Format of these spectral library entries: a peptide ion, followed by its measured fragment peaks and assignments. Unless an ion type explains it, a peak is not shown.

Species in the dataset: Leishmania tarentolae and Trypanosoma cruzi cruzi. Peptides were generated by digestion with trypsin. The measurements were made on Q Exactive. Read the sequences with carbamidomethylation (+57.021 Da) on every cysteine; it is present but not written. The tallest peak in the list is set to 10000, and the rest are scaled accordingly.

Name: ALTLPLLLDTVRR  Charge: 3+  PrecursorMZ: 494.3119
541.837, Intensität 10000 y9^2
157.133, Intensität 8477 a2
649.401, Intensität 8369 y11^2 13C
648.900, Intensität 6570 y11^2
185.128, Intensität 3454 b2
183.149, Intensität 2989 int. LP-CO
175.119, Intensität 2903 y1
211.143, Intensität 2273 int. LP
598.876, Intensität 2227 y10^2 13C
324.227, Intensität 2193 int. LPL
598.377, Intensität 2138 y10^2
286.174, Intensität 1840 b3
742.426, Intensität 1477 y6-NH3
533.326, Intensität 1427 y9-NH3^2
531.336, Intensität 1348 y4
855.505, Intensität 1317 y7-NH3
436.766, Intensität 1301 y7^2
Probability correct: 0.99

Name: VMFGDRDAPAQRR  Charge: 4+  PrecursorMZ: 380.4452
430.221, Intensität 10000 y11^3
473.900, Intensität 8950 y12^3
349.706, Intensität 8311 y6^2
120.081, Intensität 4214 imm. F
562.779, Intensität 3567 y10-NH3^2
203.121, Intensität 3071 a2
323.848, Intensität 2808 y8^3
175.118, Intensität 2778 y1
314.187, Intensität 1938 y5^2
636.312, Intensität 1871 y11-NH3^2
644.825, Intensität 1028 y11^2
305.674, Intensität 1027 y5-NH3^2
476.754, Intensität 962 y8-NH3^2
407.219, Intensität 946 y7^2
Probability correct: 0.99

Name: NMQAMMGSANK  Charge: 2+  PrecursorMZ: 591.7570
218.096, Intensität 10000 a2
101.071, Intensität 7593 imm. Q
104.053, Intensität 7564 imm. M
809.368, Intensität 7341 y8
129.103, Intensität 5878 y1-H2O
246.091, Intensität 4872 b2
476.246, Intensität 4356 y5
937.424, Intensität 4353 y9
374.149, Intensität 4312 b3
920.394, Intensität 4268 y9-NH3
607.287, Intensität 4254 y6
738.327, Intensität 4243 y7
84.045, Intensität 3480 imm. Q-NH3
261.155, Intensität 2703 y2
260.106, Intensität 2017 int. MQ
147.113, Intensität 1878 y1
87.056, Intensität 1837 a1
84.082, Intensität 1805 imm. K-NH3
357.123, Intensität 1415 b3-NH3
419.226, Intensität 1394 y4
332.194, Intensität 1190 y3
229.065, Intensität 1155 b2-NH3
445.188, Intensität 1056 b4
Probability correct: 0.99